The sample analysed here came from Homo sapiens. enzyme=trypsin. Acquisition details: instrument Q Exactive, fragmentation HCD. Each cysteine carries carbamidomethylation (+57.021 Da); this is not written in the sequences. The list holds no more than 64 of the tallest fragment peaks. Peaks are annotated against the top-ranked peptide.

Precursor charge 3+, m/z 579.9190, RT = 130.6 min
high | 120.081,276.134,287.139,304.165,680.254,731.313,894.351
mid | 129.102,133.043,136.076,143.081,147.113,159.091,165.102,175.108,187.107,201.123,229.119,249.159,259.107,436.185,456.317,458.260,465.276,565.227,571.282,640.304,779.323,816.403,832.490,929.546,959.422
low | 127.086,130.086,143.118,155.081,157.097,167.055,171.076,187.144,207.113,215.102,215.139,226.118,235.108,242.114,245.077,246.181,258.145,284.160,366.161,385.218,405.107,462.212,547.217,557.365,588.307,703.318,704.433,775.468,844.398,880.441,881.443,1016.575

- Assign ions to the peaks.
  {"y1 +K": 147.113, "y3 +CE": 436.185, "y4 +E": 565.227, "y5 +D": 680.254, "y6 +V": 779.323, "y7 +D": 894.351, "b2 +DL": 229.119, "b3 +R": 385.218, "b5 +GE": 571.282, "b6 +C": 731.313, "b6²⁺": 366.161, "b7 +I": 844.398, "b8 +D": 959.422, "y1-H2O": 129.102, "y1-NH3": 130.086, "y2-H2O": 258.145, "y4-H2O": 547.217, "a2": 201.123, "a6": 703.318, "a7": 816.403, "internal DEC": 405.107, "imm(C(cam))": 133.043}

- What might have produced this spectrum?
  DLRGECIDVDECEK, near certain

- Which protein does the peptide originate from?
  Fibrillin-1 (FBN1, P35555), residues 483 to 496.

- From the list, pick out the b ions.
  b2, b3, b5, b6, b7 and b8.